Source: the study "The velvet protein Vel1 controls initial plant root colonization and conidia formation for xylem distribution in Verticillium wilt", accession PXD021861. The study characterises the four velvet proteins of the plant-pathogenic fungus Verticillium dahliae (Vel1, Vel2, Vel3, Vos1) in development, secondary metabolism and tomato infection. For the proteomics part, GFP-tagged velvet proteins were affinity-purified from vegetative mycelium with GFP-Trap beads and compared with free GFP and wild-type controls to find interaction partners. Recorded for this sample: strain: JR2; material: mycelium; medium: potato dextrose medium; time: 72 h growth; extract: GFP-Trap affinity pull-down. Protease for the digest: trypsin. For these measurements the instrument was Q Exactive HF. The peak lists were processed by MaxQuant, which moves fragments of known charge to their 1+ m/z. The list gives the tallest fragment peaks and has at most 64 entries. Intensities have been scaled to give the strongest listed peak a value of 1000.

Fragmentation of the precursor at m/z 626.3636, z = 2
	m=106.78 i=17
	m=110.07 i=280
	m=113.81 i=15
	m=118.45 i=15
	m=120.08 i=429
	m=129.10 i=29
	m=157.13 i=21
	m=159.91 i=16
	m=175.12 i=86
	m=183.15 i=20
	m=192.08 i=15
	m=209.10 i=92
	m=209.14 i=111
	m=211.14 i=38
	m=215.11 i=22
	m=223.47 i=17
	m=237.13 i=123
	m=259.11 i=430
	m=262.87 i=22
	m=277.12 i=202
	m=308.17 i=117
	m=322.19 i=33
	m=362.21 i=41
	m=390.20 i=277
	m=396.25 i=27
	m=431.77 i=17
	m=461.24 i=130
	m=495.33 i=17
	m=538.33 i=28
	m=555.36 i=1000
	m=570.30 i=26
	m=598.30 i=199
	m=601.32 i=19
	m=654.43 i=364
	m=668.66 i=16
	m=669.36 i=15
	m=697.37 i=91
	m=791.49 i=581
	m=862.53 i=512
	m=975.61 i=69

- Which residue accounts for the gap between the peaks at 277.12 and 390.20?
  The two peaks differ by 113.08; this matches leucine or isoleucine (L/I), residue mass 113.08.

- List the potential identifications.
  [Acetyl]-SFLAHVPLLGR
Confidence in the match: confident

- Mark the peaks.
    110.07 immonium H
  120.08 immonium F
  175.12 y1
  183.15 internal-PL-CO
  209.10 internal-AH
  209.14 internal-HV-CO
  211.14 internal-PL
  215.11 y2-NH3
  237.13 internal-HV
  259.11 b2-H2O
  277.12 b2
  308.17 internal-AHV
  322.19 internal-LAH
  362.21 a3
  390.20 b3
  396.25 y7++
  431.77 y8++
  461.24 b4
  555.36 y5
  570.30 a5
  598.30 b5
  654.43 y6
  697.37 b6
  791.49 y7
  862.53 y8
  975.61 y9

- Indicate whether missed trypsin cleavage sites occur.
  Zero missed sites.

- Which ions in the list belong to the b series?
  b2, b3, b4, b5 and b6.